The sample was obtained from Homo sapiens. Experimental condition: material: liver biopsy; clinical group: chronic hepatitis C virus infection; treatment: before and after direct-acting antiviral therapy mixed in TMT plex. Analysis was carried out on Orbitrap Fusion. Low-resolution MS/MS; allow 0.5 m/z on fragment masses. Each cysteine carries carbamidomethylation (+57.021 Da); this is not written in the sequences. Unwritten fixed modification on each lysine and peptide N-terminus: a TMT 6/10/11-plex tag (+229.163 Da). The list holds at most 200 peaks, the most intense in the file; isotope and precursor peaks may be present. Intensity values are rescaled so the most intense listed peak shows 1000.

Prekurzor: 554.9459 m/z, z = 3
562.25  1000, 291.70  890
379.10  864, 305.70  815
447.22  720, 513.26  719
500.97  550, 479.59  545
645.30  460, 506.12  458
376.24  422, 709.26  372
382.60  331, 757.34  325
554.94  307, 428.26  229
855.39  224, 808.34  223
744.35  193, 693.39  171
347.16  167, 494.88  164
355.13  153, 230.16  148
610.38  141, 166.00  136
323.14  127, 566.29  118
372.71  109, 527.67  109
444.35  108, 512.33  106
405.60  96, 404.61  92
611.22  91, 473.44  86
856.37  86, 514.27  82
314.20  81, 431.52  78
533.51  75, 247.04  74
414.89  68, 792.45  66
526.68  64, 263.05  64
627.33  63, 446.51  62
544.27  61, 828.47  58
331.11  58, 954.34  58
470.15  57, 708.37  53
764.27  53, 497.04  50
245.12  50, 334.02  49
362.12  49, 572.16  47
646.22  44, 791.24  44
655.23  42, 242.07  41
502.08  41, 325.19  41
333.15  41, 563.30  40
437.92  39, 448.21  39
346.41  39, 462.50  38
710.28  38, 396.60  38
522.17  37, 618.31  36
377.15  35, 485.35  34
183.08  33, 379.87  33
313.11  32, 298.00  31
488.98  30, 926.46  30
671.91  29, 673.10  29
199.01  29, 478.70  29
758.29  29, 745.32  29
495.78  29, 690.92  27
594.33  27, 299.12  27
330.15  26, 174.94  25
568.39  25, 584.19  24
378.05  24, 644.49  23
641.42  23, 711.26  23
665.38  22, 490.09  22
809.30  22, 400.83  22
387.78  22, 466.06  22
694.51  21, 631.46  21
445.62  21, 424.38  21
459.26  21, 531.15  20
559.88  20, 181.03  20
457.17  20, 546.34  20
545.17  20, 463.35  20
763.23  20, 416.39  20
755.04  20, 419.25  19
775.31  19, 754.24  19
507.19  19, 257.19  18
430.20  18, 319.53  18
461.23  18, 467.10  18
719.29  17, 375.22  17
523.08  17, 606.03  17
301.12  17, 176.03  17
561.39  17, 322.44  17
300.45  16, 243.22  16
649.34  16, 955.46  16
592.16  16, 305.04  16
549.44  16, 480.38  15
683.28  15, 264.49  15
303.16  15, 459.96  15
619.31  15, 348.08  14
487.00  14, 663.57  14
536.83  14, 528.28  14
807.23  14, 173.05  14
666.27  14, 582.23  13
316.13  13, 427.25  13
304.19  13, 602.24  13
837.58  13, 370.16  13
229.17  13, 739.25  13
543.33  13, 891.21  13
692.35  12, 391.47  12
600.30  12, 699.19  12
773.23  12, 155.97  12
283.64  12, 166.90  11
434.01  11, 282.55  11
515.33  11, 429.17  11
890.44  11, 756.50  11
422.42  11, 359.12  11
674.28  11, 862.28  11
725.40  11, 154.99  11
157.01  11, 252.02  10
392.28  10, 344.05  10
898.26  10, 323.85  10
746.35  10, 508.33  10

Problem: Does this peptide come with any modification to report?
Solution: Yes. Modification(s): phosphorylation on S3, oxidation on M5 and oxidation on M7.

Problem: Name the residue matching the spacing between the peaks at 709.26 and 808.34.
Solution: A gap of 99.08 fits valine (V), residue mass 99.07.

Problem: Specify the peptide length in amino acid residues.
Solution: A total of 10 residues.

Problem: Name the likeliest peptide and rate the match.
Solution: TIS(+79.97)PM(+15.99)VM(+15.99)DAK
Certainty: 99%

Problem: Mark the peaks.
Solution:
b1++	166.00
b1	331.11
y4++ or b4++	355.13
y1	376.24
y1 13C	377.15
b5-H3PO4++	379.10
y5++	404.61
b5++	428.26
b2	444.35
y2	447.22
y2 13C	448.21
b3-H3PO4	513.26
b3-H3PO4 13C	514.27
y3-H2O	544.27
y3-H2O 13C	545.17
y3	562.25
y3 13C	563.30
y8++ or b4-H3PO4	610.38
b4	708.37
y4	709.26
y4 13C	710.28
b5-H3PO4	757.34
b5-H3PO4 13C	758.29
y5	808.34
y5 13C	809.30
b5	855.39
b6	954.34

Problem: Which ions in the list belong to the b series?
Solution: b1, b2, b4, b5 and b6.

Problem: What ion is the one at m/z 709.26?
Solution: That peak, m/z 709.26, is y4: the last 4 residues (MDAK), charge 1+.